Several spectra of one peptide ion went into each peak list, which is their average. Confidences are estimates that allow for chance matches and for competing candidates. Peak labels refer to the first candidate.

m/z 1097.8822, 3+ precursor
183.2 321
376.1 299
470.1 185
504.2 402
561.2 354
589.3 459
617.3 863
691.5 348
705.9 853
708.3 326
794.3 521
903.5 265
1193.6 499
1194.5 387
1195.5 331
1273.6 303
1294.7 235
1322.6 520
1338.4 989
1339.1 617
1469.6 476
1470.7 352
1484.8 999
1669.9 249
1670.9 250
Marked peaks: 561.2 y4, 708.3 y5 +F, 1193.6 y10, 1322.6 y11 +E, 1469.6 y12 +F, 1669.9 y14 +SL, 1338.4 y23++, 504.2 b4, 617.3 b5 +L, 1273.6 b11, 705.9 b12++ +H, 589.3 a5, 1194.5 y10 isotope, 1470.7 y12 isotope, 1670.9 y14 isotope
Top candidate: KEFVLPEIDSDHIVSLFEGNSNLFWAER (prob. 90%)
PTMs: none
Calculated monoisotopic mass: 3290.6248 Da
Explained intensity: 64%
Bonds covered: 10 of 27

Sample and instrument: Derived from Zea mays. Fragmentation was carried out by HCD. Fragment masses are of low resolution, good to about 0.5 m/z.